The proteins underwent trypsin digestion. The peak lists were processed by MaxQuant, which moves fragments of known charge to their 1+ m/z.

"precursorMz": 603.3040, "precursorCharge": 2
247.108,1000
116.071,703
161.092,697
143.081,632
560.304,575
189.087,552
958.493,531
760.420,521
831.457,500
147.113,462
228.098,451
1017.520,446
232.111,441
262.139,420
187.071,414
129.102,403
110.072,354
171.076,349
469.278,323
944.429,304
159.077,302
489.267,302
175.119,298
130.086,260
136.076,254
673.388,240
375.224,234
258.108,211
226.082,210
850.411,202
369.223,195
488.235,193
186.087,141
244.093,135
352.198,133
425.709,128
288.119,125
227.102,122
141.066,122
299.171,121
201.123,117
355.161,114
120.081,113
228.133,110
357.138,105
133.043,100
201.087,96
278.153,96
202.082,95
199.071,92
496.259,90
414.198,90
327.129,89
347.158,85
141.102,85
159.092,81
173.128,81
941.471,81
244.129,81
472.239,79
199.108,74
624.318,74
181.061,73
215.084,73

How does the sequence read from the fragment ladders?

Neutral mass 1204.593 Da (precursor m/z 603.3040, 2+).

The y ions, taken from the C-terminus, build up from water plus a proton (19.018):
y1 147.113: +128.095 = K
y2 262.139: +115.026 = D
y3 375.224: +113.085 = L/I
y4 489.267: +114.043 = N
y5 560.304: +71.037 = A
y6 673.388: +113.084 = L/I
y7 760.420: +87.032 = S
y8 831.457: +71.037 = A
y? 1017.520: +186.063 = a gap, perhaps W, or A + D, or E + G
The whole peptide (MH+) lies 188.08 above the last y ion, matching a gap, perhaps G + M, or S + T

These singly charged ions give only part of the sequence: [gap 188.08][gap 186.063]ASLANLDK. L is written for L/I.

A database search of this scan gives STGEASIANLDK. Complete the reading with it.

ST weighs 188.080, for the gap of 188.08.
GE weighs 186.064, for the gap of 186.063.
The peptide's calculated mass is 1204.594 Da.

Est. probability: 0.99
Assigned peaks: 129.102 y1-18, 130.086 y1-17, 147.113 y1, 161.092 a2, 171.076 b2-18, 189.087 b2, 228.098 b3-18, 244.129 y2-18, 258.108 internal GEA, 262.139 y2, 288.119 internal TGE, 299.171 internal IAN, 357.138 b4-18, 375.224 y3, 414.198 internal ANLD, 472.239 y4-17, 489.267 y4, 560.304 y5, 673.388 y6, 760.420 y7, 831.457 y8, 1017.520 y10